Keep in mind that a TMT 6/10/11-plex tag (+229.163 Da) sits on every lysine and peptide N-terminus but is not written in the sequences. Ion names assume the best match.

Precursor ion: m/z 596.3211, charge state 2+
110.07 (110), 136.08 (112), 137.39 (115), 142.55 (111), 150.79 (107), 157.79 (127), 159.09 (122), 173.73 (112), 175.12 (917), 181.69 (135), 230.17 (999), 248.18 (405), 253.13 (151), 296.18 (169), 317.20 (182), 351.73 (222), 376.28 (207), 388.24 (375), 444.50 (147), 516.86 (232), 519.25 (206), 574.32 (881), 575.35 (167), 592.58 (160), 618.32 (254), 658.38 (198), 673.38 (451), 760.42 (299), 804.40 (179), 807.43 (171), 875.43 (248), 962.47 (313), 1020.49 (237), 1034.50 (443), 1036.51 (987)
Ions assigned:
y1	175.12
y4	519.25
y5	618.32
y6	804.40
y7	875.43
b1	317.20
b2	388.24
b3	574.32
b4	673.38
b5	760.42
Imm-W	159.09
tag ion	230.17
Rank 1: SAWVSQER
Probability correct: 0.99
Molecular formula: C49[13C]4H83N14[15N]O16 | Error: +2.5 ppm | Matched intensity: 50% | Backbone bonds with an ion: 6 of 7 | From protein: Junction mediating and regulatory protein, p53 cofactor (JMY, A0A8C0NFE7) | Position in protein: 672-679 | Order not fixed by the main ion series: Q6-E7

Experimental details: Sample origin: Canis lupus familiaris. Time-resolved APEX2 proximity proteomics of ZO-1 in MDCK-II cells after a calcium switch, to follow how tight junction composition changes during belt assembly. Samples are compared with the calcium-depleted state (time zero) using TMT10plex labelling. Recorded for this sample: strain: MDCK-II. The digestion used trypsin. What were the spectra measured on? Orbitrap Fusion Lumos.